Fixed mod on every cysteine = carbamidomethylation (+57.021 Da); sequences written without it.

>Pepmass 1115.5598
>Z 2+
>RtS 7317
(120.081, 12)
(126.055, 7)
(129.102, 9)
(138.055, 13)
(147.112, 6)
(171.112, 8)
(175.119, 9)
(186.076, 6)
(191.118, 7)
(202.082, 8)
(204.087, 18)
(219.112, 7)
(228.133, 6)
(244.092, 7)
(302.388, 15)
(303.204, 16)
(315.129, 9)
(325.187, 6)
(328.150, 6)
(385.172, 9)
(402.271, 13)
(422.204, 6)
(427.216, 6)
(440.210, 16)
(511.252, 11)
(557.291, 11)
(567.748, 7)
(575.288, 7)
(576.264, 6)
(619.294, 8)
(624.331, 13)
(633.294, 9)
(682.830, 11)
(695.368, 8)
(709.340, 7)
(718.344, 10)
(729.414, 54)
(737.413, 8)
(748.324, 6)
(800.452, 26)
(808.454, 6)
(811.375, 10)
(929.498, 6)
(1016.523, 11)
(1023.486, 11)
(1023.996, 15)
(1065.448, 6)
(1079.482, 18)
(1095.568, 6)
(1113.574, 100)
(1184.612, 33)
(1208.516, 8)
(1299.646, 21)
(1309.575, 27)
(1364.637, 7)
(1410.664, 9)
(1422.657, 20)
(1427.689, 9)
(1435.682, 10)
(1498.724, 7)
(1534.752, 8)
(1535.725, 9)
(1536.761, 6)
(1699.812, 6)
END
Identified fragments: 175.119 [y1] | 575.288 [y5] | 1079.482 [y10] | 1208.516 [y11] | 1309.575 [y12] | 1422.657 [y13] | 1535.725 [y14] | 1023.486 [y20 2+] | 624.331 [b7] | 695.368 [b8] | 808.454 [b9] | 228.133 [internal GGL] | 244.092 [internal EGG] | 325.187 [internal LPGG] | 440.210 [internal PGGLD] | 511.252 [internal PGGLDA] | 120.081 [imm(F)] | 1023.996 [y20 2+ isotope]
Peptide: ALPGGLDAIITEGGENFSQGQR
ID confidence: highly likely
Lower-ranked matches: n/a
Calculated mass: 2229.1026 Da
Precursor error: +1.1 ppm
Share of listed intensity explained: 26%
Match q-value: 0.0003
Measured neutral mass: 2229.105 Da

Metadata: Species listed for the study: Mus musculus and Rattus norvegicus. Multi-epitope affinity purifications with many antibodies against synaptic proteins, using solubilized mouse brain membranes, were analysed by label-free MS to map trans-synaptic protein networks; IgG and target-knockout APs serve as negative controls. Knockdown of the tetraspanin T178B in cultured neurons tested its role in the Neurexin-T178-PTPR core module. Brain or neuron membrane fractions solubilized in CL-91, affinity-purified, run briefly on SDS-PAGE, lanes cut in two sections, in-gel trypsin digest; nanoLC C18, acetic acid/acetonitrile gradient, Orbitrap Elite (CID top10) or Q Exactive HF-X (HCD top25), positive mode. Conditions of this sample: material: brain membrane fraction; treatment: none (input membranes); method: Q Exactive HF-X, HCD top25. The peptides result from digestion with trypsin. For these spectra the fragmentation method was HCD.